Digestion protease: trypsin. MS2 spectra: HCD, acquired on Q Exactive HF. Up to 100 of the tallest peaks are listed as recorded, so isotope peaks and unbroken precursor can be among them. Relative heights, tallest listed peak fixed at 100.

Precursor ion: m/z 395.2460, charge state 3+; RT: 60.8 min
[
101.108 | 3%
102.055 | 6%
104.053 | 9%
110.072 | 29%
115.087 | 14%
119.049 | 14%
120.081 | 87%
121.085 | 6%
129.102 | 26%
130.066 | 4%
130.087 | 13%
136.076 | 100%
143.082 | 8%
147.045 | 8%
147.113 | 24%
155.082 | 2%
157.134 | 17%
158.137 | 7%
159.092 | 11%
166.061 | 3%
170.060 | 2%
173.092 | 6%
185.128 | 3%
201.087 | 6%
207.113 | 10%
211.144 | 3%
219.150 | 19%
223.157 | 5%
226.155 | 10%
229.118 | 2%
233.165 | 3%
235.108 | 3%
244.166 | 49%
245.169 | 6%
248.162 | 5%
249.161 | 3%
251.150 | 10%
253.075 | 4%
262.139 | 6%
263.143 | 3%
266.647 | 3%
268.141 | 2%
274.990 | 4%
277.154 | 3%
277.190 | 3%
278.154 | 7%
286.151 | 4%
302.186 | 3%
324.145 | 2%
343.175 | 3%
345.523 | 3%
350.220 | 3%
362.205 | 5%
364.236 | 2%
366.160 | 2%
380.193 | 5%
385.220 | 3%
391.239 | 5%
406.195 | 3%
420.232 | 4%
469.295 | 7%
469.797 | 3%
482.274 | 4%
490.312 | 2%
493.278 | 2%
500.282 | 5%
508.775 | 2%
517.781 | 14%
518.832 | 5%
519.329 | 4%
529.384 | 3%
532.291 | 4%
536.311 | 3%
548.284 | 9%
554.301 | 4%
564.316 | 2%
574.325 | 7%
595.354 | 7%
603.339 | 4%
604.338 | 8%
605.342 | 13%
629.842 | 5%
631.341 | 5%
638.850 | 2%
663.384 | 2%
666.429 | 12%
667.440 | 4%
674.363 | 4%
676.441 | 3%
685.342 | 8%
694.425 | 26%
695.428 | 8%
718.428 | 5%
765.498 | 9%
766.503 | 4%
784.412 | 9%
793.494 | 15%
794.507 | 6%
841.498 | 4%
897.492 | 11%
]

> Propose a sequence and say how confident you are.
1. FVERVPLVPK - 99%

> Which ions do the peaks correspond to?
y_1 (147.11) | y_2 (244.17) | y_5 2+ (277.19) | y_8 2+ (469.30) | y_9 2+ (518.83) | b_4 (532.29) | b_4 2+ (266.65) | b_7 (841.50) | y_1-H2O (129.10) | y_1-NH3 (130.09) | y_2-H2O (226.16) | a_2 (219.15) | internal-VER (385.22) | internal-ERVP (482.27) | imm. K (101.11) | imm. E (102.06) | imm. F (120.08) | imm. F M+1 (121.09) | y_2 M+1 (245.17) | y_8 2+ M+1 (469.80) | y_9 2+ M+1 (519.33)
Looks chimeric with: ERITMYLMK (3+, m/z 395.54): y_2 (278.15) | b_2 (286.15) | y_3 (391.24) | b_4 (500.28) | y_4 (554.30) | y_5 (685.34)